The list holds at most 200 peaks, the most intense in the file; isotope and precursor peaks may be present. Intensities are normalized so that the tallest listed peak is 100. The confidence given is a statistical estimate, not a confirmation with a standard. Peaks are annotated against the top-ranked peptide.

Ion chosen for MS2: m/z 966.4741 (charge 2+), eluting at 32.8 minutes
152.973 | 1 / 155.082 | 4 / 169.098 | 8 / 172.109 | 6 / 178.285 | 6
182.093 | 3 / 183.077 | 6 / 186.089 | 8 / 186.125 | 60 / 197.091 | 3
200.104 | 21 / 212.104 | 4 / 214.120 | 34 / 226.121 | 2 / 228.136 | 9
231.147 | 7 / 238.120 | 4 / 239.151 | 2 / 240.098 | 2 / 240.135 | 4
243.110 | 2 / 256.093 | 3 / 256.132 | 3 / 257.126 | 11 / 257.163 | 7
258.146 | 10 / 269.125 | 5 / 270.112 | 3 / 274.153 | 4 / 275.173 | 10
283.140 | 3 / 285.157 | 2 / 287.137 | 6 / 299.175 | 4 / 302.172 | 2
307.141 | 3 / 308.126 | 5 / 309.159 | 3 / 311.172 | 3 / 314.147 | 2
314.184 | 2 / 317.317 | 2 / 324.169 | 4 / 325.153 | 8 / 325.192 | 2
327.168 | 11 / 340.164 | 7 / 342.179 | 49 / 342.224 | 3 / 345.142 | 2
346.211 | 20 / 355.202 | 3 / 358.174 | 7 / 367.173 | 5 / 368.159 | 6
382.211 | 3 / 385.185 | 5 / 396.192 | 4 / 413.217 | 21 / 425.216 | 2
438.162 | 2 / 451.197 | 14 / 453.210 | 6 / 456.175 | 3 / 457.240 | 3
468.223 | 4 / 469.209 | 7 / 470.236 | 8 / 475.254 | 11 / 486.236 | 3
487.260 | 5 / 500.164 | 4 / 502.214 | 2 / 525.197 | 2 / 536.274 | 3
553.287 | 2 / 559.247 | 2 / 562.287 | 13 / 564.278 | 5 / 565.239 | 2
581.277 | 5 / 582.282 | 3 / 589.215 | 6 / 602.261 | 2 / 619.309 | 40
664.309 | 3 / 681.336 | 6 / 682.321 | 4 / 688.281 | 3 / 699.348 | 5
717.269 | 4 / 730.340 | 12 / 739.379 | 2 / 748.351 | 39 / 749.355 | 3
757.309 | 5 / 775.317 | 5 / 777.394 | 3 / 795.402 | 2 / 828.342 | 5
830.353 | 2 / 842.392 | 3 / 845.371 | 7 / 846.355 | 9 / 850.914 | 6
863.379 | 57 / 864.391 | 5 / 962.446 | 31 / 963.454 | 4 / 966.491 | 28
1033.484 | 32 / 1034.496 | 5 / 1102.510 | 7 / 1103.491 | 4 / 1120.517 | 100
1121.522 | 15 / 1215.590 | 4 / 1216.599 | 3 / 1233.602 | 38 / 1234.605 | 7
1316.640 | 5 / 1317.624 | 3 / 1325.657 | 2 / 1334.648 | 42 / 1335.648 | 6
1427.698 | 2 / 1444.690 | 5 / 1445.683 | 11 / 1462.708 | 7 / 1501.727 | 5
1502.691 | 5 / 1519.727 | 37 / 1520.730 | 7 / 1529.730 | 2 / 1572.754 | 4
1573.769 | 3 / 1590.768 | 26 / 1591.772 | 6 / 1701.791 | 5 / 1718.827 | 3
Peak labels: none
Ranked matches: no reliable match

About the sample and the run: Digestion of the proteins employed trypsin. Measurements were performed with Orbitrap Fusion Lumos as the instrument.